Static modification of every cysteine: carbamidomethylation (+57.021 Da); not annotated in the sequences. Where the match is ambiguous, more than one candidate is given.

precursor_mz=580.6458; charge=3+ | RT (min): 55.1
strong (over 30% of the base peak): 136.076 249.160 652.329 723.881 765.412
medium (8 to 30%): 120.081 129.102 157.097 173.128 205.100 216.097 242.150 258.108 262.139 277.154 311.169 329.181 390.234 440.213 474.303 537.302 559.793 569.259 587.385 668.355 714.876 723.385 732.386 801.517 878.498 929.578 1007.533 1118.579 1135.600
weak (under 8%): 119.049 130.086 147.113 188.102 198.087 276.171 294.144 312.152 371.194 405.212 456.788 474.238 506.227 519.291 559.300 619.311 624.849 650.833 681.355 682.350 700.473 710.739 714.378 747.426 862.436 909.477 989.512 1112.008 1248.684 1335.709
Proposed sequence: YIQSLQELLDFKDK, probability 99%
Mods: none
Chemical formula: C80H126N18O25
Theoretical neutral mass: 1738.9142 Da
Error: +0.8 ppm
Bond coverage: 12 of 13
From protein: [Pyruvate dehydrogenase (acetyl-transferring)] kinase isozyme 1, mitochondrial (PDK1, Q15118)
Protein positions: 114-127
Residues the ladder does not order: Y1-I2
Fragment matches:
mz,ion
120.081,imm. F
129.102,y1-H2O
130.086,y1-NH3
136.076,imm. Y
147.113,y1
188.102,internal QS-CO
198.087,internal QS-H2O
216.097,internal QS
242.150,internal IQ
249.160,a2
258.108,internal QE
262.139,y2
276.171,internal FK
277.154,b2
311.169,internal IQS-H2O
329.181,internal IQS
371.194,internal LQE
390.234,y3
405.212,b3
474.238,b4-H2O
506.227,internal DFKD
519.291,y4-H2O
537.302,y4
559.300,y9-H2O²⁺
559.793,y9-NH3²⁺
624.849,y10²⁺
652.329,y5
668.355,y11²⁺
723.385,y12-H2O²⁺
723.881,y12-NH3²⁺
732.386,y12²⁺
765.412,y6
862.436,b7
878.498,y7
1007.533,y8
1118.579,y9-NH3
1135.600,y9
1248.684,y10
1335.709,y11

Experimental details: The sample material stems from Homo sapiens. Precursors were fragmented using HCD.